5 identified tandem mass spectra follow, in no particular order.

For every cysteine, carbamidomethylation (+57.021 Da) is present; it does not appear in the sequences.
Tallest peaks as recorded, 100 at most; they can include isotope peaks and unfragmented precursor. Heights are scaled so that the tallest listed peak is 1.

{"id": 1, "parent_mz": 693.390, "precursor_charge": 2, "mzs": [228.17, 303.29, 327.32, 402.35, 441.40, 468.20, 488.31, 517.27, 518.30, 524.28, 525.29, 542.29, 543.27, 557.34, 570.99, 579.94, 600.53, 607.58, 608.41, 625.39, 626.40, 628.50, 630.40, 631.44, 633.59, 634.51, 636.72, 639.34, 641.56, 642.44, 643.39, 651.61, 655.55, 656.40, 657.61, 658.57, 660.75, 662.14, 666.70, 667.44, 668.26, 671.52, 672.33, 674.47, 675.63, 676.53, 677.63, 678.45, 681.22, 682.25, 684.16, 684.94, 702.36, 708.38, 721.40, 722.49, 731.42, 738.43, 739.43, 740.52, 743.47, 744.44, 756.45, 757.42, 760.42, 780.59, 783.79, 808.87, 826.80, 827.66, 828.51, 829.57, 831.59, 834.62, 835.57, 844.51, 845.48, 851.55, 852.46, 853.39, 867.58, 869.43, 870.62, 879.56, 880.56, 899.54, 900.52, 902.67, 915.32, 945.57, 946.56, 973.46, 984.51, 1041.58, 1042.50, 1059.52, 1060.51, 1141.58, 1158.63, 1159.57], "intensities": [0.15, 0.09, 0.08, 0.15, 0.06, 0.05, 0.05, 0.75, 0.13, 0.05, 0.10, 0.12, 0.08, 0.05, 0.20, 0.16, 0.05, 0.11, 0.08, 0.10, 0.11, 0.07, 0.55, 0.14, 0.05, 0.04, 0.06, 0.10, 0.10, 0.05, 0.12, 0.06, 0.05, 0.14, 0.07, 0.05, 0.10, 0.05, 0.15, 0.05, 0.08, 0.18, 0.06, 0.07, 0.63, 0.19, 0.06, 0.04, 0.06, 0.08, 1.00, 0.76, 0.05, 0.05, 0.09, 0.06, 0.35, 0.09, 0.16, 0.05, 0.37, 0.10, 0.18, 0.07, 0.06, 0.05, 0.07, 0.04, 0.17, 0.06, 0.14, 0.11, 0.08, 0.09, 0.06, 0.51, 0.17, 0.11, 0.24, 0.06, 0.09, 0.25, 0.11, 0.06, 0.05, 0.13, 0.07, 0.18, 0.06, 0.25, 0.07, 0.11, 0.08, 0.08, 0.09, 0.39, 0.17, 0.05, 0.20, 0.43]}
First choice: LNVNTTLIDVQR
Assignment confidence: firm
Also possible: -
Mods: none; Chemical formula: C59H104N18O20; Stretches of unproven order: L1-N2, Q11-R12
Ion assignments:
y2 303.29
y3 402.35
y4 517.27
y5 630.40
y6 743.47
y7 844.51
y8 945.57
y9 1059.52
y10 1158.63
y10++ 579.94
b2 228.17
b3 327.32
b4 441.40
b5 542.29
b6 643.39
b7 756.45
b8 869.43
b9 984.51
y9-H2O 1041.58
y10-NH3 1141.58
b5-H2O 524.28
b5-NH3 525.29
b6-H2O 625.39
b6-NH3 626.40
b7-H2O 738.43
b7-NH3 739.43
b8-H2O 851.55
b8-NH3 852.46
precursor-H2O++ 684.16
y4 isotope 518.30
y5 isotope 631.44
b7-NH3 isotope 740.52
y6 isotope 744.44
b7 isotope 757.42
y7 isotope 845.48
b8-NH3 isotope 853.39
b8 isotope 870.62
y8 isotope 946.56
y9 isotope 1060.51

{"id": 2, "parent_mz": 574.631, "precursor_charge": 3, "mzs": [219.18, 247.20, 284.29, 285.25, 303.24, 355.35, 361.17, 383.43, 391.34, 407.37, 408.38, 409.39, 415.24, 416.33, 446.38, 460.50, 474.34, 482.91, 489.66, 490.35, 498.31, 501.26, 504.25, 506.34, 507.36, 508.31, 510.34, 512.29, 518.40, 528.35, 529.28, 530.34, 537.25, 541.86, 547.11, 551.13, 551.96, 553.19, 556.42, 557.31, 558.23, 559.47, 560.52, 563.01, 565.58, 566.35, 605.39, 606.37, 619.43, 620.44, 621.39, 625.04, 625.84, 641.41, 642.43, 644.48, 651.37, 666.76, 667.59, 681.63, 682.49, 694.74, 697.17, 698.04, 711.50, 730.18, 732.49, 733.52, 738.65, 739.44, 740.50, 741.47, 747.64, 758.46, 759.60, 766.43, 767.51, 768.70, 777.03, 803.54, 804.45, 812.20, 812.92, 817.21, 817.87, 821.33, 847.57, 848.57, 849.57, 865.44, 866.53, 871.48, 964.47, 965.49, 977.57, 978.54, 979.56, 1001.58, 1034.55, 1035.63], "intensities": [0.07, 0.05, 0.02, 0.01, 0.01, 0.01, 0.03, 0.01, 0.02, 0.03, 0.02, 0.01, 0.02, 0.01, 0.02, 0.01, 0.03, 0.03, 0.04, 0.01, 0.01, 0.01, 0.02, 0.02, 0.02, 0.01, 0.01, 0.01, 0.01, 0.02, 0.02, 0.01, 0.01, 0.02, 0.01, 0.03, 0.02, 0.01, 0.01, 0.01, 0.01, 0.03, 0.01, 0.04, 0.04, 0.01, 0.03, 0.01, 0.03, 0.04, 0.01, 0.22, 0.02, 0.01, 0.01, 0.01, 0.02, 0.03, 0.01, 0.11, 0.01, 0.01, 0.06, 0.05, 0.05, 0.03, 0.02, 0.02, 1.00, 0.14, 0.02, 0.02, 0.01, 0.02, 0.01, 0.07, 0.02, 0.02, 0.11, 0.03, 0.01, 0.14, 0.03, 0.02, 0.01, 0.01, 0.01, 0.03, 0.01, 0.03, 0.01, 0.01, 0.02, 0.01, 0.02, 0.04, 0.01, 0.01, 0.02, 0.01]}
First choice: VFNIFHPFDPVAYR
Assignment confidence: firm
Also possible: -
Mods: none; Chemical formula: C85H116N20O19; Stretches of unproven order: F5-H6, P7-D9, P10-R14
Ion assignments:
y5 605.39
y8 964.47
y8++ 482.91
y10++ 625.04
y11++ 681.63
y12++ 738.65
y13++ 812.20
b2 247.20
b3 361.17
b4 474.34
b9++ 559.47
y3-H2O 391.34
a2 219.18
y5 isotope 606.37
y8 isotope 965.49

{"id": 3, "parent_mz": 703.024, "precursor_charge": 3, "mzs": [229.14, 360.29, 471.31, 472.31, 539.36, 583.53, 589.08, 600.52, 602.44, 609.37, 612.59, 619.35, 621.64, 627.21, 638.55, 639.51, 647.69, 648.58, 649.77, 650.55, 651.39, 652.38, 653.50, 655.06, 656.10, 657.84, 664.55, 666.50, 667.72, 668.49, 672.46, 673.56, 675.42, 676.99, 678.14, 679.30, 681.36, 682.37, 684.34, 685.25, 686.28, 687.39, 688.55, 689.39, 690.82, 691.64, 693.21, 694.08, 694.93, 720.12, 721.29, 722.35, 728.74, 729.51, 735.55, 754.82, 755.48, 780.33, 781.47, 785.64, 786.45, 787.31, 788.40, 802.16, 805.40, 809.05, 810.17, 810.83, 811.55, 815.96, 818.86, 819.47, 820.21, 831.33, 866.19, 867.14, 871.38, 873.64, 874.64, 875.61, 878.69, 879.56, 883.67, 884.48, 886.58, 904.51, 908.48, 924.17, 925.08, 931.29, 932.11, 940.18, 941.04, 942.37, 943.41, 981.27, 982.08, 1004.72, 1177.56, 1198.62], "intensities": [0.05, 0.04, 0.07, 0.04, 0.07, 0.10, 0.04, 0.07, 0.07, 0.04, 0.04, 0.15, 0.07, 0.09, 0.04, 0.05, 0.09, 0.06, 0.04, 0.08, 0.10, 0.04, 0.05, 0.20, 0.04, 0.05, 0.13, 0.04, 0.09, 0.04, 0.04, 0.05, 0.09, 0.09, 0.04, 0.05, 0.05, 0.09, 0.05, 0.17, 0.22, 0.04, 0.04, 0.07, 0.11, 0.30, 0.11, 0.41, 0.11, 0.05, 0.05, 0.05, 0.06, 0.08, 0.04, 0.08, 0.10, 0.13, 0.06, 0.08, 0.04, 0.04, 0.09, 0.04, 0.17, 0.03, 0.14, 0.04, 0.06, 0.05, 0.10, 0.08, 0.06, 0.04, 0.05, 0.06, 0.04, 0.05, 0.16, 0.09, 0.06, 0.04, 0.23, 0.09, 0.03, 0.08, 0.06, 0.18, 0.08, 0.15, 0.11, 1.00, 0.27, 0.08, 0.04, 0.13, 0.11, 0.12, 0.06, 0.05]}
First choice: VELEQTLEKEQEYQVNK
Assignment confidence: firm
Also possible: -
Mods: none; Chemical formula: C91H147N23O34; Stretches of unproven order: Q5-L7, K9-E10, Y13-Q14
Ion assignments:
y3 360.29
y5 651.39
y6 780.33
y7 908.48
y9++ 583.53
y10++ 647.69
y13++ 818.86
y14++ 883.67
y15++ 940.18
y15+++ 627.21
y16++ 1004.72
b2 229.14
b8 942.37
b11++ 664.55
b15++ 924.17
b16++ 981.27
b6-H2O 682.37
b14++ or y14-H2O++ 874.64
y5 isotope 652.38
y6 isotope 781.47
b8 isotope 943.41

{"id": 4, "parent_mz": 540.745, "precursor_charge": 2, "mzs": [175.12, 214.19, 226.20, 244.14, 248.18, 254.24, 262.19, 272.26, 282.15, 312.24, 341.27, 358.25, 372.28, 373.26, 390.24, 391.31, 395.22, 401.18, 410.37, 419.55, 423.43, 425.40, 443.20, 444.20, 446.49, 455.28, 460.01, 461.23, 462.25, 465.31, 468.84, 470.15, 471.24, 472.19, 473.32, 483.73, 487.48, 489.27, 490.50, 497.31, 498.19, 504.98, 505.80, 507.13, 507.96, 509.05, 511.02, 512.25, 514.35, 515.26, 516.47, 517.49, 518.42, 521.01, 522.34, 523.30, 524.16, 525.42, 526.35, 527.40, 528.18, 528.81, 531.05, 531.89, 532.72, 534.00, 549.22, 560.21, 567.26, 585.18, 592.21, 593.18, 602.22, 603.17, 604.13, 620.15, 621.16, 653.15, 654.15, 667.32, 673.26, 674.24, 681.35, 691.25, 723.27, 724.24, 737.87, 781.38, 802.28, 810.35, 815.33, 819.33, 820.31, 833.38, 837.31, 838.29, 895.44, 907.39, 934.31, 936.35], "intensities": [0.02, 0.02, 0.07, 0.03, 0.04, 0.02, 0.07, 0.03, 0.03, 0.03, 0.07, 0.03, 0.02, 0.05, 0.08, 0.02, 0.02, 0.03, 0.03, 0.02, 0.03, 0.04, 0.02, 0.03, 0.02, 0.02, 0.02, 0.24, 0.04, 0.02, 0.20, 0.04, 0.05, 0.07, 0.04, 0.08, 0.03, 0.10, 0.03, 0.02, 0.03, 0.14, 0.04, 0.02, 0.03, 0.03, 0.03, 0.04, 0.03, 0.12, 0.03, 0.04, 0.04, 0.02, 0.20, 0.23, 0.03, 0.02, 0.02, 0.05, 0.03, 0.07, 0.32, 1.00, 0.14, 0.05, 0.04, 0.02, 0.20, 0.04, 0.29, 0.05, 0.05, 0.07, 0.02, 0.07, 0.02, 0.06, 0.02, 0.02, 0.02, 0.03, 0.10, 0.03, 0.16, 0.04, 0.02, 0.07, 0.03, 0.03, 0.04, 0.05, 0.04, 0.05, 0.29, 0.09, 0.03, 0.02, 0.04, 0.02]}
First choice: GSVNMMAQDK
Assignment confidence: firm
Also possible: -
Mods: none; Chemical formula: C42H73N13O16S2; Stretches of unproven order: G1-S2
Ion assignments:
y2 262.19
y3 390.24
y4 461.23
y5 592.21
y6 723.27
y7 837.31
y8 936.35
y8++ 468.84
b4 358.25
b5 489.27
b6 620.15
b7 691.25
b9 934.31
b5-H2O 471.24
b5-NH3 472.19
b6-H2O 602.22
b6-NH3 603.17
b7-H2O 673.26
b7-NH3 674.24
b8-NH3 802.28
precursor-H2O++ 531.89
y3 isotope 391.31
y4 isotope 462.25
y5 isotope 593.18
b6-NH3 isotope 604.13
b6 isotope 621.16
y6 isotope 724.24
y7 isotope 838.29

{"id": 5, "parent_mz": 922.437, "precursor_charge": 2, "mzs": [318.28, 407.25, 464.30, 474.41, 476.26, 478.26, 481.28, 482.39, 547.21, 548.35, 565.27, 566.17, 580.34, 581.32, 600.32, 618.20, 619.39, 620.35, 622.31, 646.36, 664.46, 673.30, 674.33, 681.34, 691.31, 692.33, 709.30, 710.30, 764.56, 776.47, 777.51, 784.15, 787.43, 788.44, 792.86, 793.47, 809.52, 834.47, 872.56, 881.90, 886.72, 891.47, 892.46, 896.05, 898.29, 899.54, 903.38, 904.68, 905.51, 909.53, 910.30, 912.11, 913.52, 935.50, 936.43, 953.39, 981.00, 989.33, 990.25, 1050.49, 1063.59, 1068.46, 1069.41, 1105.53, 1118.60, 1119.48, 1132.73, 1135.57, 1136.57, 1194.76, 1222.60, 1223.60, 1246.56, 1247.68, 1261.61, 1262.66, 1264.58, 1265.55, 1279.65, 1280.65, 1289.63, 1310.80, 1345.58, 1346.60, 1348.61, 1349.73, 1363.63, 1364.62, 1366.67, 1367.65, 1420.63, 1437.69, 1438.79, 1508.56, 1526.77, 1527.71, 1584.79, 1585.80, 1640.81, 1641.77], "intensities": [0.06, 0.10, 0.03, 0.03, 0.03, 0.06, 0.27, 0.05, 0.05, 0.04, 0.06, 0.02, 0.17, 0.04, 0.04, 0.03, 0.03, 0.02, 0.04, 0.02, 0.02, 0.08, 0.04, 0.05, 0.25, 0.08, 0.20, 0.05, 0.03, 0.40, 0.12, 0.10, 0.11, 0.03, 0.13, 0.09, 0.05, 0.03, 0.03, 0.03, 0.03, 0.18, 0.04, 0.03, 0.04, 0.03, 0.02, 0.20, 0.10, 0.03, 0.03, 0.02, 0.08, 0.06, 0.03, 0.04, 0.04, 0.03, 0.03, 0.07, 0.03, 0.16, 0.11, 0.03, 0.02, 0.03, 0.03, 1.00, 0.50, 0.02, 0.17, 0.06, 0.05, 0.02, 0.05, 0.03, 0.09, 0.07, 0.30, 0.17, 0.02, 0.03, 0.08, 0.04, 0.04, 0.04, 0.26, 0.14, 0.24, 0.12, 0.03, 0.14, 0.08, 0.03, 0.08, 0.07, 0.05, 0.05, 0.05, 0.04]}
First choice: CVFASGSPFDPVVYNGK
Assignment confidence: firm
Also possible: -
Mods: only the fixed ones; Chemical formula: C84H122N20O25S; Stretches of unproven order: C1-V2, P8-F9, P11-V12, G16-K17
Ion assignments:
y3 318.28
y4 481.28
y5 580.34
y7 776.47
y8 891.47
y10 1135.57
y11 1222.60
y12 1279.65
y13 1366.67
y14 1437.69
y15 1584.79
y15++ 792.86
b3 407.25
b4 478.26
b5 565.27
b6 622.31
b7 709.30
b9 953.39
b10 1068.46
b12 1264.58
b13 1363.63
b14 1526.77
b15 1640.81
y4-NH3 464.30
y10-NH3 1118.60
y12-H2O 1261.61
y13-H2O 1348.61
b5-H2O 547.21
b7-H2O 691.31
b9-H2O 935.50
b10-H2O 1050.49
b12-H2O 1246.56
b13-H2O 1345.58
a7 681.34
y4 isotope 482.39
b5 isotope 566.17
y5 isotope 581.32
b7 isotope 710.30
y7 isotope 777.51
y8 isotope 892.46
b9-H2O isotope 936.43
b10 isotope 1069.41
y10 isotope 1136.57
y11 isotope 1223.60
b12-H2O isotope 1247.68
b12 isotope 1265.55
y12 isotope 1280.65
b13-H2O isotope 1346.60
b13 isotope 1364.62
y13 isotope 1367.65
y14 isotope 1438.79
b14 isotope 1527.71
y15 isotope 1585.80
b15 isotope 1641.77

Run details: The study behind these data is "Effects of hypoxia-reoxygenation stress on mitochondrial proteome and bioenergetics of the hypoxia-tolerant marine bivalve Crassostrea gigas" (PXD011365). The sample material stems from Magallana gigas. The digesting enzyme was trypsin. Fragment tolerance: 0.5 m/z.